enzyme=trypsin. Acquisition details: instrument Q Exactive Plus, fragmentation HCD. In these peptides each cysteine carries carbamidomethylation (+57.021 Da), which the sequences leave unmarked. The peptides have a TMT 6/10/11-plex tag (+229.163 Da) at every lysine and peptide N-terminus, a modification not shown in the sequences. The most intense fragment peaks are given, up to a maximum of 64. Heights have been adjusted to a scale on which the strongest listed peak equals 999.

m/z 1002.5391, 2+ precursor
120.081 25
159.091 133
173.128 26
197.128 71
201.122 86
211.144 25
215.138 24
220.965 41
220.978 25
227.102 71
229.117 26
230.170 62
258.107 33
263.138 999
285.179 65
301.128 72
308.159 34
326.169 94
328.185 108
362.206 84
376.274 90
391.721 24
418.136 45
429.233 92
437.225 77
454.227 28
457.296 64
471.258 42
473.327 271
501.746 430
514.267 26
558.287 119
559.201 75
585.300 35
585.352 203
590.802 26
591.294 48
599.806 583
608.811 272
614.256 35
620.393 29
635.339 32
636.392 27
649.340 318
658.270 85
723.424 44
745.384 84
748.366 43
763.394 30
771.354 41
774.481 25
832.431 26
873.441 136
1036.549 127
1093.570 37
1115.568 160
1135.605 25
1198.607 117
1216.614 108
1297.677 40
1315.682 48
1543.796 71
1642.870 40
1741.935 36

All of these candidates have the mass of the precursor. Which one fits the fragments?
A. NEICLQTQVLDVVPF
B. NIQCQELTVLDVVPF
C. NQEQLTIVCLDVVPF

Select B (NIQCQELTVLDVVPF).

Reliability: 0.99
Assignments: 263.138 (y2), 585.352 (b3), 1115.568 (b7), 873.441 (b5), 558.287 (y5-H2O), 1198.607 (b8-H2O), 1216.614 (b8), 328.185 (internal VLD), 429.233 (internal TVLD), 745.384 (b4), 362.206 (y3), 1543.796 (b11), 457.296 (b2), 230.170 (tag ion), 1315.682 (b9), 418.136 (internal CQE), 1297.677 (b9-H2O), 1642.870 (b12), 1741.935 (b13), 120.081 (immonium F)